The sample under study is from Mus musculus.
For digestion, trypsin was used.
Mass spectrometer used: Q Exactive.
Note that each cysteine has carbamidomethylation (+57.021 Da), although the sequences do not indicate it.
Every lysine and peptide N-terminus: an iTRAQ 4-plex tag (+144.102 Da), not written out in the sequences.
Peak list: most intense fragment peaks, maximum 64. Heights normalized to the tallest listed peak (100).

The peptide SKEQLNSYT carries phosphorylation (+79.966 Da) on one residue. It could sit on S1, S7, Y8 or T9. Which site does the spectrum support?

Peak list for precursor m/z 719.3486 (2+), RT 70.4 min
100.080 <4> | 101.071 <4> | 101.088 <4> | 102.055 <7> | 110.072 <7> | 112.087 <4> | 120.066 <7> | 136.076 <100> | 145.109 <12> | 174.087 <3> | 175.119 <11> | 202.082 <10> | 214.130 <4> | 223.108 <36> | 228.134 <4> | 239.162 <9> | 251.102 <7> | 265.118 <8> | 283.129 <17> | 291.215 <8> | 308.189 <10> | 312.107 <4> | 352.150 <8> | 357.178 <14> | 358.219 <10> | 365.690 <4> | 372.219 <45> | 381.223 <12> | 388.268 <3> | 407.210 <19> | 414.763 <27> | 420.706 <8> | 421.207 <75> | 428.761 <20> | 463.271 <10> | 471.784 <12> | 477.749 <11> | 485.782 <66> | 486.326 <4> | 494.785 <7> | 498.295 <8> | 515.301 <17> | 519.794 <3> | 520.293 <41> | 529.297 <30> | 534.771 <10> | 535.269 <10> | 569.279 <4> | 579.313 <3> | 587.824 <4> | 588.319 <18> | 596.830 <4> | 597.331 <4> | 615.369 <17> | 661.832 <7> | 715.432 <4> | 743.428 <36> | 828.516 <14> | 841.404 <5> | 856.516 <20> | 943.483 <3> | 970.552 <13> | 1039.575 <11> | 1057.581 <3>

There is a fit between b4++ at 421.207, b5++ at 477.749 and b6++ at 534.771 and S1, and none between b4++ at 421.207, b5++ at 477.749 and b6++ at 534.771 and S7. y2 at 283.129, b4++ at 421.207 and b5++ at 477.749 can be explained by S1 but not by Y8. y2 at 283.129, b4++ at 421.207 and b5++ at 477.749 can be explained by S1 but not by T9. The site is S1, and the peptide is written S(ph)KEQLNSYT.

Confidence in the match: high, 99%
Peak assignments: 101.071 -> imm(Q), 102.055 -> y1-H2O, 120.066 -> y1, 136.076 -> imm(Y), 145.109 -> intact tag, 174.087 -> internal-NS-CO, 202.082 -> internal-NS, 223.108 -> internal-SY-CO, 228.134 -> internal-LN, 251.102 -> internal-SY, 265.118 -> y2-H2O, 283.129 -> y2, 312.107 -> b1, 352.150 -> y3-H2O, 372.219 -> b4-H3PO4++, 421.207 -> b4++, 428.761 -> b5-H3PO4++, 477.749 -> b5++, 485.782 -> b6-H3PO4++, 486.326 -> b2-H3PO4, 529.297 -> b7-H3PO4++, 534.771 -> b6++, 535.269 -> b6++ iso1, 569.279 -> b7-H2O++, 615.369 -> b3-H3PO4, 743.428 -> b4-H3PO4, 841.404 -> b4, 856.516 -> b5-H3PO4, 970.552 -> b6-H3PO4, 1057.581 -> b7-H3PO4